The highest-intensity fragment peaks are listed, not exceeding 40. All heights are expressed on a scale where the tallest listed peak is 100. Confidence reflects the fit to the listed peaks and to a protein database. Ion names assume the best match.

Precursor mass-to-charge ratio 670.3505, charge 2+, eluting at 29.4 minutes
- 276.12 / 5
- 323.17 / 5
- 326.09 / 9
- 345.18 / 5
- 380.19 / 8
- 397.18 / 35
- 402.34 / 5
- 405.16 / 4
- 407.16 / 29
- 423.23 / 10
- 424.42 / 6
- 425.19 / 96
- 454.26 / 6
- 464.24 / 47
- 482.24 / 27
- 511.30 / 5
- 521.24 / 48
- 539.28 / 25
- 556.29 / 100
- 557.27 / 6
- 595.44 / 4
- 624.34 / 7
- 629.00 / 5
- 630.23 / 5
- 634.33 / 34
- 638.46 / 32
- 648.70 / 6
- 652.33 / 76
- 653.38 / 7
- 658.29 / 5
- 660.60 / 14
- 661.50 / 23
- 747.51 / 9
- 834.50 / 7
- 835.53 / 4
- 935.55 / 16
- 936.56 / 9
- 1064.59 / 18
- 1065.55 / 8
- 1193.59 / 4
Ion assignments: 423.23 -> y3 +LYK | 326.09 -> y5^2+ +LN | 747.51 -> y6 +P | 834.50 -> y7 +S | 935.55 -> y8 +T | 1064.59 -> y9 +E | 276.12 -> b2 +M[Oxidation]K | 405.16 -> b3 +E | 402.34 -> b7^2+ | 1193.59 -> b10 +NLY | 661.50 -> precursor-H2O^2+ | 835.53 -> y7 isotope | 936.56 -> y8 isotope | 1065.55 -> y9 isotope
Proposed sequence: M[Oxidation]KETSPLNLYK [90%]
Formula: C59H98N14O19S
Monoisotopic mass: 1338.6853 Da
Explained intensity: 17%
Bond coverage: 8 of 10
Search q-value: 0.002
Neutral mass: 1338.686 Da
Stretches of unproven order: M1-K2, L9-Y10

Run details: Sample conditions: run type: fraction series; organism: Methanosaeta and Candidatus Velamenicoccus archaeovorus (enrichment culture); material: cells; medium: methanogenic medium with limonene as carbon source; fraction: gel slice 10. Protease: trypsin. Measured on LTQ Orbitrap Velos (CID). Low-resolution MS/MS; allow 0.5 m/z on fragment masses.